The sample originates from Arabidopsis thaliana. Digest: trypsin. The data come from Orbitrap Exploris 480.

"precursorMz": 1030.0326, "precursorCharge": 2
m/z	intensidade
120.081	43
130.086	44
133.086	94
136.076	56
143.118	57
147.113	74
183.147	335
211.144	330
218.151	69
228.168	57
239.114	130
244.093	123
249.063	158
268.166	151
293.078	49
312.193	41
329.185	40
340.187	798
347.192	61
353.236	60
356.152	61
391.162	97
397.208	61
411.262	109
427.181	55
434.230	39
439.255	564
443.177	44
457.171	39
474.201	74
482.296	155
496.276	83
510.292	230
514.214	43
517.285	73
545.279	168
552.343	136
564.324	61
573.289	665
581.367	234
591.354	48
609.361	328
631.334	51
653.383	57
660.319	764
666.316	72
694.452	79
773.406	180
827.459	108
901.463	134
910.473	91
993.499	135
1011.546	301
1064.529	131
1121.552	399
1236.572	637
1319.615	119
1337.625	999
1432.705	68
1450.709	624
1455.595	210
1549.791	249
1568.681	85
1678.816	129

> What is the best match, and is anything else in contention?
1. GLPLEVITN(+0.98)GYQISPEEAK, probability 99%

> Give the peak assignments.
{"1337.625": "y12", "340.187": "internal PLE", "660.319": "y6", "573.289": "y5", "1236.572": "y11", "1450.709": "y13", "439.255": "internal PLEV", "1121.552": "y10", "211.144": "internal LP", "609.361": "b6", "1549.791": "y14", "581.367": "a6", "510.292": "b5", "773.406": "y7", "482.296": "a5", "268.166": "b3", "552.343": "internal PLEVI", "901.463": "y8", "1064.529": "y9", "1678.816": "y15", "1319.615": "y12-H2O", "147.113": "y1", "218.151": "y2", "1432.705": "y13-H2O", "347.192": "y3", "143.118": "a2", "136.076": "imm(Y)", "427.181": "internal PEEA", "591.354": "b6-H2O", "443.177": "internal SPEE", "130.086": "y1-NH3", "329.185": "y3-H2O"}

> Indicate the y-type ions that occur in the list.
y1, y2, y3, y5, y6, y7, y8, y9, y10, y11, y12, y13, y14 and y15.

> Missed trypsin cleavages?
No site was missed.

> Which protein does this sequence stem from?
12S seed storage protein CRB (CRB, P15456), residues 413 to 431.